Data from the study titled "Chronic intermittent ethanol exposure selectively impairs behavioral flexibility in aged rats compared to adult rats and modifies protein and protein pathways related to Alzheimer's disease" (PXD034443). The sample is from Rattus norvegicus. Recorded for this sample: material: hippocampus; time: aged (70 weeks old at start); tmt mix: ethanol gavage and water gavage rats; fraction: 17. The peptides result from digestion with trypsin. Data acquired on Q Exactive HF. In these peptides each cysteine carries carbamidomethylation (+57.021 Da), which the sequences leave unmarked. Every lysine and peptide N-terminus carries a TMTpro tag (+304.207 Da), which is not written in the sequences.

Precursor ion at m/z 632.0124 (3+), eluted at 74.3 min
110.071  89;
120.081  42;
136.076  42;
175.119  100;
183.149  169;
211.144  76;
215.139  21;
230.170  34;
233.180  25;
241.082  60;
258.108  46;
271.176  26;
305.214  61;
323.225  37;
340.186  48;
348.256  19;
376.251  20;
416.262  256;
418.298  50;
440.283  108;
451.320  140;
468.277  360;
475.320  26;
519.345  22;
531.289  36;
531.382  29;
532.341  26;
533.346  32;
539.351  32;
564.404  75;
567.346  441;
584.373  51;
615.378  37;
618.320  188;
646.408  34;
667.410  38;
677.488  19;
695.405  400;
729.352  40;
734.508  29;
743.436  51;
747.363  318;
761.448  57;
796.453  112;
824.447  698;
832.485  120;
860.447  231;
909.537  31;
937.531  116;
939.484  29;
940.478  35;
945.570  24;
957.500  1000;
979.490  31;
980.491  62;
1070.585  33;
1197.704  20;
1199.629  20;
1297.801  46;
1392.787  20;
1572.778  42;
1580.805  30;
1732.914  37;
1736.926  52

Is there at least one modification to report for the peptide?
No modification to report.

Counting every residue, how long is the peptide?
14 residues long.

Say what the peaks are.
175.119 -> y1 +R, 416.262 -> y4 +GAL, 531.289 -> y5 +D, 618.320 -> y6 +S, 747.363 -> y7 +E, 860.447 -> y8 +L, 957.500 -> y9 +P, 1070.585 -> y10 +L, 1199.629 -> y11 +E, 468.277 -> b1 +Y, 567.346 -> b2 +V, 695.405 -> b3 +Q, 824.447 -> b4 +E, 937.531 -> b5 +L, 271.176 -> y2-NH3, 729.352 -> y7-H2O, 939.484 -> y9-H2O, 940.478 -> y9-NH3, 440.283 -> a1, 539.351 -> a2, 667.410 -> a3, 796.453 -> a4, 909.537 -> a5, 183.149 -> int(LP-CO), 211.144 -> int(LP), 258.108 -> int(QE), 340.186 -> int(ELP), 136.076 -> Y immonium, 305.214 -> intact tag

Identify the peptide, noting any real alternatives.
YVQELPLESDGALR
Estimated confidence: high
Runners-up: none